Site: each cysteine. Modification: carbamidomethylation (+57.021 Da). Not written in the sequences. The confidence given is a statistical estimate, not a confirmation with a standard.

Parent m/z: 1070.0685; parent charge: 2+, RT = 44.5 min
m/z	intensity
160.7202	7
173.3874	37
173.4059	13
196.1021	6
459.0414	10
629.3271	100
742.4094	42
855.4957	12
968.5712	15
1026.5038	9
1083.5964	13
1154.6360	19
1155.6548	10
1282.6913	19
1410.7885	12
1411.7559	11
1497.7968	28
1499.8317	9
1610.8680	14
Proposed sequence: SLAEQLSQQAN[Deamidated]LLLPLEDR [99%]
Mods: deamidation on N11
Calculated monoisotopic mass: 2138.1219 Da
Precursor error: +0.2 ppm
Bonds covered: 9 of 18
Neutral mass: 2138.122 Da
Order not shown by the fragments: S1-Q5, S7-Q8, P15-R19
Peaks accounted for:
  629.3271 y5
  742.4094 y6
  855.4957 y7
  968.5712 y8
  1083.5964 y9
  1154.6360 y10
  1282.6913 y11
  1497.7968 y13
  1610.8680 y14

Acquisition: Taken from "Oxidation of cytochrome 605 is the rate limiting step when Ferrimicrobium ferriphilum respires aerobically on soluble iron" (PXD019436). Biological source: Ferrimicrobium acidiphilum DSM 19497. Sample conditions: run type: fraction series; strain: DSM 19497; material: cells; fraction: basic reverse phase fraction 11. The protein sample was treated with trypsin for digestion. Run on Orbitrap Fusion, fragmented with HCD.